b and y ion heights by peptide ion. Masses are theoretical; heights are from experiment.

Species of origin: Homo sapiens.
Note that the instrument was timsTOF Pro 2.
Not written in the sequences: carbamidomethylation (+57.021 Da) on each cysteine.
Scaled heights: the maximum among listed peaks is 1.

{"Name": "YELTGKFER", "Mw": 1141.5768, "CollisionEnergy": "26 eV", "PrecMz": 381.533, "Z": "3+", "masses": [226.119, 290.166, 293.113, 304.162, 425.743, 451.230, 564.266, 579.325, 636.346, 737.394], "heights": [0.414, 0.270, 0.117, 1.000, 0.694, 0.577, 0.198, 0.414, 0.991, 0.648], "ion": ["y3++", "y4++", "b2", "y2", "y7++", "y3", "b5", "y4", "y5", "y6"]}

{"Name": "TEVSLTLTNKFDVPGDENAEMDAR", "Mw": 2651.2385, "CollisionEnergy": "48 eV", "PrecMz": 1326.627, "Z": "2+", "masses": [621.266, 1303.558, 1349.695, 1418.585, 1448.763, 1565.654], "heights": [0.183, 1.000, 0.167, 0.750, 0.883, 0.967], "ion": ["y5", "y12", "b12", "y13", "b13", "y14"]}

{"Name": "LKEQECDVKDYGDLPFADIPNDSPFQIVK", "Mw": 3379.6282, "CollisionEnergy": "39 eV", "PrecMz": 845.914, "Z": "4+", "masses": [359.265, 366.226, 371.229, 487.324, 499.287, 572.803, 623.293, 628.330, 629.346, 634.392, 731.445, 788.361, 790.849, 818.477, 847.391, 903.388, 933.504, 958.494, 1002.456, 1004.970, 1047.547, 1062.483, 1119.025, 1144.600, 1245.578, 1257.684, 1297.145, 1372.711, 1408.641, 1693.774], "heights": [0.357, 0.452, 0.175, 0.333, 0.222, 0.857, 0.428, 0.405, 0.444, 0.349, 0.349, 0.079, 0.452, 0.389, 0.524, 0.333, 0.452, 0.175, 0.159, 0.524, 0.238, 0.984, 0.310, 1.000, 0.428, 0.087, 0.325, 0.087, 0.079, 0.214], "ion": ["y3", "y6++", "b3", "y4", "b4", "y10++", "b10++", "b5", "y11++", "y5", "y6", "b6", "b13++", "y7", "b14++", "b7", "y8", "y17++", "b8", "b17++", "y9", "b18++", "b19++", "y10", "b10", "y11", "y23++", "y12", "b11", "b14"]}

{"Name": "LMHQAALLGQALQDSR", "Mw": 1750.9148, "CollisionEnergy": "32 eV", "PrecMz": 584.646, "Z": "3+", "masses": [262.151, 309.664, 377.178, 382.191, 383.207, 439.749, 505.237, 510.249, 532.289, 581.286, 618.321, 652.324, 689.358, 765.408, 817.416, 874.438, 878.492, 935.513, 987.522, 1063.572, 1134.609], "heights": [0.349, 0.699, 0.438, 0.740, 0.075, 0.418, 1.000, 0.473, 0.137, 0.301, 0.897, 0.445, 0.623, 0.575, 0.370, 0.589, 0.164, 0.171, 0.171, 0.185, 0.158], "ion": ["y2", "y5++", "y3", "b3", "b7++", "b8++", "y4", "b4", "b10++", "b5", "y5", "b6", "y6", "b7", "y7", "y8", "b8", "b9", "y9", "b10", "b11"]}

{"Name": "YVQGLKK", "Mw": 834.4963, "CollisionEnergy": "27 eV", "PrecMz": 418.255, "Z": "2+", "masses": [263.139, 275.208, 388.292, 391.198, 445.313, 448.219, 573.372, 672.440], "heights": [0.376, 0.360, 0.132, 0.259, 0.598, 0.259, 1.000, 0.487], "ion": ["b2", "y2", "y3", "b3", "y4", "b4", "y5", "y6"]}

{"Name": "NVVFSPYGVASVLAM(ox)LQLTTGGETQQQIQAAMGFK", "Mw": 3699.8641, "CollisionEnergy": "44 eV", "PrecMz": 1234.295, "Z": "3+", "masses": [294.181, 313.187, 351.203, 460.255, 482.243, 547.287, 553.280, 624.317, 625.322, 752.376, 768.877, 797.388, 847.912, 864.425, 865.460, 898.436, 954.978, 963.493, 993.519, 1019.007, 1075.549, 1121.577, 1184.585, 1220.631, 1241.127, 1333.715, 1350.683, 1404.752, 1479.726, 1593.769, 1621.315, 1694.849], "heights": [0.262, 0.558, 0.098, 0.164, 1.000, 0.271, 0.426, 0.115, 0.229, 0.229, 0.172, 0.090, 0.082, 0.213, 0.221, 0.180, 0.738, 0.082, 0.451, 0.197, 0.164, 0.098, 0.180, 0.484, 0.361, 0.221, 0.320, 0.164, 0.262, 0.180, 0.221, 0.394], "ion": ["y2", "b3", "y3", "b4", "y4", "b5", "y5", "y6", "y11++", "y7", "y14++", "y15++", "y16++", "b8", "y8", "y17++", "y18++", "b9", "y9", "y19++", "y20++", "y10", "y22++", "b12", "y23++", "b13", "y12", "b14", "y13", "y15", "y31++", "y32++"]}

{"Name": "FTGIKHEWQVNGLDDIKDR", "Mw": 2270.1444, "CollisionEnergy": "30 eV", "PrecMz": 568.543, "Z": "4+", "masses": [290.146, 418.241, 419.229, 437.735, 466.246, 523.267, 531.325, 564.285, 572.801, 646.352, 699.352, 761.379, 813.425, 874.463, 926.969, 931.484, 999.505, 1045.527, 1127.563], "heights": [0.732, 0.954, 0.686, 0.546, 0.256, 0.128, 0.872, 0.500, 0.674, 0.837, 0.768, 1.000, 0.116, 0.535, 0.500, 0.674, 0.256, 0.488, 0.593], "ion": ["y2", "y3", "b4", "y7++", "y8++", "y9++", "y4", "b9++", "y10++", "y5", "b12++", "y6", "b7", "y7", "y15++", "y8", "b8", "y9", "b9"]}

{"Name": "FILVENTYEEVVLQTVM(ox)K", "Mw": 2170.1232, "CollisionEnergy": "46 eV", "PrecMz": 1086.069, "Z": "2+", "masses": [261.160, 294.148, 374.244, 393.217, 473.312, 494.264, 602.355, 622.323, 716.398, 735.407, 817.445, 834.475, 933.544, 980.509, 1062.586, 1109.551, 1191.629, 1238.594, 1337.662, 1354.692, 1436.731, 1455.740, 1549.815, 1569.783, 1698.825], "heights": [0.346, 0.128, 0.551, 0.128, 0.282, 0.410, 0.551, 0.410, 0.282, 0.872, 0.192, 0.551, 0.333, 1.000, 0.782, 0.128, 0.154, 0.308, 0.256, 0.359, 0.282, 0.346, 0.680, 0.128, 0.397], "ion": ["b2", "y2", "b3", "y3", "b4", "y4", "b5", "y5", "b6", "y6", "b7", "y7", "y8", "b8", "y9", "b9", "y10", "b10", "b11", "y11", "b12", "y12", "b13", "y13", "y14"]}

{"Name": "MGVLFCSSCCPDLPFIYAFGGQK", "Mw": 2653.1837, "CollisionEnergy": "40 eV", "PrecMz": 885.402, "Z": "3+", "masses": [288.138, 332.193, 389.214, 401.222, 536.283, 548.290, 564.298, 607.320, 620.840, 708.321, 726.880, 770.383, 795.353, 882.385, 883.467, 1030.536, 1042.416, 1127.588, 1202.446, 1355.699, 1414.526, 1527.610, 1612.783], "heights": [0.419, 0.459, 0.338, 0.311, 0.527, 0.541, 0.554, 0.487, 0.162, 0.135, 1.000, 0.892, 0.743, 0.149, 0.365, 0.541, 0.648, 0.581, 0.297, 0.541, 0.270, 0.189, 0.473], "ion": ["b3", "y3", "y4", "b4", "y5", "b5", "y10++", "y6", "y11++", "b6", "y13++", "y7", "b7", "b8", "y8", "y9", "b9", "y10", "b10", "y12", "b12", "b13", "y14"]}